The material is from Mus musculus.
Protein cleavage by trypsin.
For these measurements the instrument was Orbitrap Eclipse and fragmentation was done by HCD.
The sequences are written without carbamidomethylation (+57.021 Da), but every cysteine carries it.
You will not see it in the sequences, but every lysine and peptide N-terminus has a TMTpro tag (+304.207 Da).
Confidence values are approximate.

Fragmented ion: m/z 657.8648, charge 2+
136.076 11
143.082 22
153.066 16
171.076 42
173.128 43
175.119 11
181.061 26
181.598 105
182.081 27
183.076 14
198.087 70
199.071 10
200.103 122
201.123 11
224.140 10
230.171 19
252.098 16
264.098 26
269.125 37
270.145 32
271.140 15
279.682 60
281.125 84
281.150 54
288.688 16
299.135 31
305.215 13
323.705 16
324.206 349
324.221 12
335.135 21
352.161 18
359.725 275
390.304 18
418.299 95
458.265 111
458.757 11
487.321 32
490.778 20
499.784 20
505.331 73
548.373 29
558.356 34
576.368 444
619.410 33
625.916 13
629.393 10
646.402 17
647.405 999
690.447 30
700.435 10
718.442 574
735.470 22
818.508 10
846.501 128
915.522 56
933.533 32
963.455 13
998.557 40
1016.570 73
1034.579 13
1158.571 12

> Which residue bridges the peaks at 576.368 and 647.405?
With a residue mass of 71.037, alanine (A) matches the gap of 71.037.

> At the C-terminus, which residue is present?
It is tyrosine (Y).

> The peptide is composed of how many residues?
The peptide is 10 residues long.

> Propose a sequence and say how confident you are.
* LSAAAQSTVY 99%

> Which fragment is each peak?
182.081	y1
281.150	y2
418.299	b1
505.331	b2
576.368	b3
647.405	b4
718.442	b5
846.501	b6
933.533	b7
1034.579	b8
487.321	b2-H2O
558.356	b3-H2O
629.393	b4-H2O
700.435	b5-H2O
915.522	b7-H2O
1016.570	b8-H2O
390.304	a1
548.373	a3
619.410	a4
690.447	a5
818.508	a6
143.082	int(AA)
173.128	int(TV-CO)
200.103	int(AQ)
201.123	int(TV)
271.140	int(AAQ)
136.076	immonium Y
305.215	tag ion

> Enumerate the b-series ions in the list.
b1, b2, b3, b4, b5, b6, b7 and b8.

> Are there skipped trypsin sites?
None were missed.